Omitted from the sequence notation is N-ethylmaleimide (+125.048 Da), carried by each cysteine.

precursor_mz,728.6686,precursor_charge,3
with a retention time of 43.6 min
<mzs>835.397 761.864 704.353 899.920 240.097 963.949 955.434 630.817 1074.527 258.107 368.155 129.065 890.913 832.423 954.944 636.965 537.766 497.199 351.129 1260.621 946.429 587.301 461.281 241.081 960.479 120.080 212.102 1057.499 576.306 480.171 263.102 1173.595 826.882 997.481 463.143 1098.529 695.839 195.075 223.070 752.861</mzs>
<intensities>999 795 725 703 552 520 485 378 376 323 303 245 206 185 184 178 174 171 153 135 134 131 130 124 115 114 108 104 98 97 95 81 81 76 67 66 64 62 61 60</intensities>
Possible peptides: {"EQQEFDFSVNQQQDASRK": "99%"}
Matched intensity: 87%
Cleavages seen: 12 of 17
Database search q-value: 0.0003
Precursor neutral mass: 2182.984 Da
Residues whose order the peaks leave open: E1-Q2, A15-K18
Annotated peaks:
mz,ion
120.080,imm F
240.097,b2-H2O
241.081,b2-NH3
258.107,b2
263.102,FD internal
368.155,b3-H2O
461.281,y4
497.199,b4-H2O
537.766,y9 2+
576.306,y5
587.301,y10 2+
630.817,y11 2+
695.839,y12-NH3 2+
704.353,y12 2+
752.861,y13-H2O 2+
761.864,y13 2+
826.882,y14-NH3 2+
832.423,y7
835.397,y14 2+
890.913,y15-H2O 2+
899.920,y15 2+
954.944,y16-H2O 2+
955.434,y16-NH3 2+
960.479,y8
963.949,y16 2+
1057.499,y9-NH3
1074.527,y9
1173.595,y10
1260.621,y11

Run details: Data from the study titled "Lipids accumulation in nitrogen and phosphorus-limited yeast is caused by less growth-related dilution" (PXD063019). The study covers Yarrowia lipolytica and Rhodotorula toruloides. Recorded for this sample: strain: IFO0880; material: cells; method: label-free data-dependent acquisition, Orbitrap Fusion Lumos. Proteins were digested with trypsin. Which fragmentation method? HCD.